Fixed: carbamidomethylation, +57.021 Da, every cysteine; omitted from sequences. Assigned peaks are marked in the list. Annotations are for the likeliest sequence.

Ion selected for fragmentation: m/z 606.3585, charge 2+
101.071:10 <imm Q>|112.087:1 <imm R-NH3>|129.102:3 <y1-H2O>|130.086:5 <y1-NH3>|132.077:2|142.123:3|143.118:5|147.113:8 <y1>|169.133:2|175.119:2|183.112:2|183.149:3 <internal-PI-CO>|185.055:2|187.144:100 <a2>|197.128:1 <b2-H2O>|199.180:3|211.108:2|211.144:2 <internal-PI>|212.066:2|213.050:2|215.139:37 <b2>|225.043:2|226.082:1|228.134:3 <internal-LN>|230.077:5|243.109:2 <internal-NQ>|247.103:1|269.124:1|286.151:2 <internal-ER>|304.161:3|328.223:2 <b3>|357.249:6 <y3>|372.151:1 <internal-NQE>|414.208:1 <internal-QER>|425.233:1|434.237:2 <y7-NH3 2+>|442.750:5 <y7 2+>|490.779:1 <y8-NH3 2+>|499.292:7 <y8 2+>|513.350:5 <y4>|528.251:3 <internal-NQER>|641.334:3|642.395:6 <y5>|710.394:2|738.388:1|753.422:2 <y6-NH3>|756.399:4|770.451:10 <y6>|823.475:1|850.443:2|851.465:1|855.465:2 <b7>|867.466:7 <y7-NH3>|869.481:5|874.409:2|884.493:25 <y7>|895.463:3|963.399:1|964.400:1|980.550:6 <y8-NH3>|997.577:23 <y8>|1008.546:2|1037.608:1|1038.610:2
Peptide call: TLLNQERPIK (secure)
Molecular formula: C53H94N16O16; Mass error: -0.8 ppm; Explained intensity: 80%; Bonds covered: 7 of 9; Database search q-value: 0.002; Protein: Fibrinogen beta chain (Fgb, Q8K0E8); Residues: 105-114; Taxon: Mus musculus; Specificity: one end was not made by the enzyme

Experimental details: Organism(s): Mus musculus. The study used heparin affinity proteomics to identify heparin-binding proteins in pancreas and plasma of normal mice and mice with caerulein-induced acute pancreatitis. This dataset covers the heparin-bound fraction of plasma from normal mice and mice with acute pancreatitis. Recorded for this sample: strain: CD1; material: plasma; extract: heparin-bound fraction; health: normal pancreas. Cleavage enzyme: trypsin. The measurements were made on Q Exactive.